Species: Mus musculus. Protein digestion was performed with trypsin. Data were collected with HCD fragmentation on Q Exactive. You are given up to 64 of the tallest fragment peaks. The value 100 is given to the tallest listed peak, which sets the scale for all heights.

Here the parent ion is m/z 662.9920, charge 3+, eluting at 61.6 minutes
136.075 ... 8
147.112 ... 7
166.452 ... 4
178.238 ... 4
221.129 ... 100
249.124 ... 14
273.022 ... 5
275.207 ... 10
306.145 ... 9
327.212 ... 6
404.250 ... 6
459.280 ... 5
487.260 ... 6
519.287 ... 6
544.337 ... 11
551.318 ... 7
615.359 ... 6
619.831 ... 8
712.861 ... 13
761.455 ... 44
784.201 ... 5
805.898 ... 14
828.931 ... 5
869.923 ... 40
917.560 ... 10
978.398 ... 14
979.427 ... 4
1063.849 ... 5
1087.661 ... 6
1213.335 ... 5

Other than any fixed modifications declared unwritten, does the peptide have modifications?
Yes. Reportable: trioxidation on C9.

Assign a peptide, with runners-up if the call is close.
TFGAGEADC[Trioxidation]GLRPLFEKK, strong, 90%

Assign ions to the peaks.
* 147.11 = y1
* 275.21 = y2
* 404.25 = y3
* 551.32 = y4
* 761.46 = y6
* 917.56 = y7
* 459.28 = y7(2+)
* 1087.66 = y9
* 544.34 = y9(2+)
* 619.83 = y10(2+)
* 712.86 = y12(2+)
* 805.90 = y14(2+)
* 869.92 = y16(2+)
* 249.12 = b2
* 306.15 = b3
* 221.13 = a2
* 327.21 = int GLR

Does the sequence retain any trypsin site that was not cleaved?
Missed cleavage count: 1; located after K17.